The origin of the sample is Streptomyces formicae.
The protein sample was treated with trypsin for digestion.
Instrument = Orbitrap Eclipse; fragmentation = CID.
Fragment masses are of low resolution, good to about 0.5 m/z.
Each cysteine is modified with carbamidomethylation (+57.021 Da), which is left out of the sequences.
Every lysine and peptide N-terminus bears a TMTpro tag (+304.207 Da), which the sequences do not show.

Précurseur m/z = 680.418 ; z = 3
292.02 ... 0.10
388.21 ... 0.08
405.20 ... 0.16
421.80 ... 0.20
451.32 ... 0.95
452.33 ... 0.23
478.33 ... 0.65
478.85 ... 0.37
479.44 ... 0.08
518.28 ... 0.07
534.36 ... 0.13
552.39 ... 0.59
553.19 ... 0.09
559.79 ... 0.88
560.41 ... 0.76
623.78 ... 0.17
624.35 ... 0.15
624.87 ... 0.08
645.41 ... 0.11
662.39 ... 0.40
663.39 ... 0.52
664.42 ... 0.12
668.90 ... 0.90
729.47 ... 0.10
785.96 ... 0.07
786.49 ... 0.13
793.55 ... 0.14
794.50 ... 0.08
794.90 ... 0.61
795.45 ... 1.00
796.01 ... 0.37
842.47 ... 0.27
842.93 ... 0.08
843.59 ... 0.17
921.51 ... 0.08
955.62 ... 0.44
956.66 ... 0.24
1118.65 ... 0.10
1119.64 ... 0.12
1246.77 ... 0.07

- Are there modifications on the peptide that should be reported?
  No modifications to list.

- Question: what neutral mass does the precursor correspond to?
  Evaluating 3 × (m/z − 1.00728) gives 2038.232 Da.

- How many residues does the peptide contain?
  Number of residues: 12.

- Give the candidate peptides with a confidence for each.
  DLPVILYQIQTK - 99%

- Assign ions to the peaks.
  {"y1": 451.32, "y2": 552.39, "y4": 793.55, "y5": 921.51, "b4": 729.47, "b5": 842.47, "b5(2+)": 421.80, "b6": 955.62, "b6(2+)": 478.33, "b7": 1118.65, "b7(2+)": 559.79, "b8": 1246.77, "b8(2+)": 623.78, "b11(2+)": 795.45, "y3-H2O": 662.39, "y3-NH3": 663.39, "b11-H2O(2+)": 785.96, "y1 M+1": 452.33, "y2 M+1": 553.19, "y3-NH3 M+1": 664.42, "y4 M+1": 794.50, "b6 M+1": 956.66}